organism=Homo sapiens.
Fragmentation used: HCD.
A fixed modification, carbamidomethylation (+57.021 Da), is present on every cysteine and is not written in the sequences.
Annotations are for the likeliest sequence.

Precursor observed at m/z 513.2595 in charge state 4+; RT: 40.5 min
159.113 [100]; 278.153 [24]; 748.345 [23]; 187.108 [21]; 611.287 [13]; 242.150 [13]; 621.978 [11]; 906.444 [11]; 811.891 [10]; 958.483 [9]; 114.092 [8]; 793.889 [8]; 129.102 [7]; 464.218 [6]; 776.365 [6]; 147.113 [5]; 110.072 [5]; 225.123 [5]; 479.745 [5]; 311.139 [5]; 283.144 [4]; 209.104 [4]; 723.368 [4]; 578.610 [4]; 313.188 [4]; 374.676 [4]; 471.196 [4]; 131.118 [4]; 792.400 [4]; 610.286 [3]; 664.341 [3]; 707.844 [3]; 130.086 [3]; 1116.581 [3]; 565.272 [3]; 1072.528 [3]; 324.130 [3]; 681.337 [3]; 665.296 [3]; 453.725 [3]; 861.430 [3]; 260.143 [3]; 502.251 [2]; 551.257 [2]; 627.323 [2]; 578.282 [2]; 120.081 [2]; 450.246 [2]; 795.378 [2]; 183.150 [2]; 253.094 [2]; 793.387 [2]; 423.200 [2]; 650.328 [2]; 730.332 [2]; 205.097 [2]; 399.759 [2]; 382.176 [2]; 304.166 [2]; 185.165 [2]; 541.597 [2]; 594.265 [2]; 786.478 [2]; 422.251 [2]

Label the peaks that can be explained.
y1 +K = 147.113 | y2 +M = 278.153 | y4 +GE = 464.218 | y5 +F = 611.287 | y6 +H = 748.345 | y6++ = 374.676 | y7 +L = 861.430 | y8 +P = 958.483 | y8++ = 479.745 | y9 +N = 1072.528 | y11++ +VQ = 650.328 | y12++ +D = 707.844 | y14++ +AH = 811.891 | y14+++ = 541.597 | y16+++ +IQ = 621.978 | b2 +SV = 187.108 | y1-H2O = 129.102 | y1-NH3 = 130.086 | y2-H2O = 260.143 | y5-NH3 = 594.265 | y6-H2O = 730.332 | a2 = 159.113 | internal FG = 205.097 | internal AH = 209.104 | internal IQ = 242.150 | internal HD = 253.094 | internal IQA = 313.188 | internal AHD = 324.130 | internal AHDV = 423.200 | internal IQAH = 450.246 | internal HFGE = 471.196 | internal PLHFGE = 681.337 | imm H = 110.072 | imm F = 120.081

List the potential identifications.
SVIQAHDVQNPLHFGEMK - 99%

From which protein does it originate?
Nuclear pore membrane glycoprotein 210 (NUP210, Q8TEM1), residues 512 to 529.

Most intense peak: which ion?
m/z 159.113 is labelled a2, which refers to the first 2 residues (SV), charge 1+, minus CO.